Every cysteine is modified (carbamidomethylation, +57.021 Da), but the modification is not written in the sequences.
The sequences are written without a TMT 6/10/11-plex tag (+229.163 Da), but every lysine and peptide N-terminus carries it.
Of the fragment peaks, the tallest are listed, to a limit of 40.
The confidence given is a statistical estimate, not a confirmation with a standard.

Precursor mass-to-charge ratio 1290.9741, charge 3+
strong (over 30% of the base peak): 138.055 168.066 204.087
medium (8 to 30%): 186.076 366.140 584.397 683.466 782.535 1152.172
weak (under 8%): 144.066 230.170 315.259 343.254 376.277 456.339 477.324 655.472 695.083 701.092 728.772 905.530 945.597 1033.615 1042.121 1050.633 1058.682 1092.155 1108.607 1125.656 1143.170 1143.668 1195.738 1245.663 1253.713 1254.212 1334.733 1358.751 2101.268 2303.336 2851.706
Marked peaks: y1 +K (376.277), y2 +T (477.324), y6 (905.530), b1 +L (343.254), b2 +L (456.339), b3 +Q (584.397), b4 +V (683.466), b5 +V (782.535), b6 +Y (945.597), b7 +L (1058.682), b8 +H (1195.738), a1 (315.259), a4 (655.472), HexNAc fragment oxonium (138.055), HexNAc fragment oxonium (144.066), HexNAc-2H2O oxonium (168.066), HexNAc-H2O oxonium (186.076), HexNAc oxonium (204.087), HexHexNAc oxonium (366.140), Y0^2 (1050.633), Y1^2 (1152.172), Y2^2 (1253.713), Y3^2 (1334.733), Y1 (2303.336), intact tag (230.170), Y2^2+i (1254.212)
Proposed sequence: LLQVVYLHSNNITK plus an N-glycan near 1769 Da; its composition is open, taking the precursor as the M+2 isotope peak
Est. probability: 90%

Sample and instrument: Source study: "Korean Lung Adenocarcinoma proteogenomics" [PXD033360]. Origin (species): Homo sapiens. The sample: material: lung tissue; clinical group: never-smoker lung adenocarcinoma without EGFR or ALK alteration; extract: tryptic peptides, high-pH reversed-phase fraction, global proteome; fraction: 1. Enzyme used for proteolysis: trypsin. The instrument was Q Exactive, and the fragmentation method was HCD.